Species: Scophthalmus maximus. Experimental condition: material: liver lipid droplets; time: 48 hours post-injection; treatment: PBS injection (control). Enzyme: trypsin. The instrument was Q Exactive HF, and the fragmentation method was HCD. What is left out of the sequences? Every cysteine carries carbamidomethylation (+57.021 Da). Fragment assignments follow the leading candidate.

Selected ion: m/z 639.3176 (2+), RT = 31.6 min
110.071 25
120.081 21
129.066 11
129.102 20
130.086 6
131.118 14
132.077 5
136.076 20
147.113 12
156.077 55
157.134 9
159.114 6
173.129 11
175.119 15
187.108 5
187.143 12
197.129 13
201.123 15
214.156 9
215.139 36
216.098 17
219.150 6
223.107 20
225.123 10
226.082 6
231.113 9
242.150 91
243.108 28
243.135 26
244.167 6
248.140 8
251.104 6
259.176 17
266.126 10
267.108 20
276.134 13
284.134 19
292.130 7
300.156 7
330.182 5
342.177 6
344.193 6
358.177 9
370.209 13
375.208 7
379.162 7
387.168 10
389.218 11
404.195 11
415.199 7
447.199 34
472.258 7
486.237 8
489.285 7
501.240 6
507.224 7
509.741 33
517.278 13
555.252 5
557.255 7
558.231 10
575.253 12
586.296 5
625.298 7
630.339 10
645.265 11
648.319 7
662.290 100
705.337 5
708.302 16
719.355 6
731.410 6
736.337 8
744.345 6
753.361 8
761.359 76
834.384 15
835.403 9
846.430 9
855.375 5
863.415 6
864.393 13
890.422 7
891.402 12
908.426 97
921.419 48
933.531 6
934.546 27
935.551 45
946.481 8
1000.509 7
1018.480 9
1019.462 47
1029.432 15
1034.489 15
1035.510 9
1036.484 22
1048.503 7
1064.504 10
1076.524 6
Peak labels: y1 156.077, y2 284.134, y3 447.199, y4 575.253, y5 662.290, y6 761.359, y7 908.426, y8 1036.484, b2 129.066, b3 242.150, b4 370.209, b5 517.278, y2-H2O 266.126, y2-NH3 267.108, y4-NH3 558.231, y5-NH3 645.265, y7-H2O 890.422, y7-NH3 891.402, y8-H2O 1018.480, y8-NH3 1019.462, y8-H2O++ 509.741, a3 214.156, a5 489.285, internal VS-CO 159.114, internal VS 187.108, internal SQ 216.098, internal QF-CO 248.140, internal QF 276.134, internal QY 292.130, internal SQY 379.162, internal IQF 389.218, internal SQYQ 507.224, immonium H 110.071, immonium F 120.081, immonium Y 136.076
Peptide call: GAIQFVSQYQH
Estimated probability: 99%
Elemental formula: C58H84N16O17 | Intensity explained: 54% | Cleavages seen: 9 of 10 | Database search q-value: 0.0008 | Observed mass: 1276.621 Da | Cleavage: one end was not made by the enzyme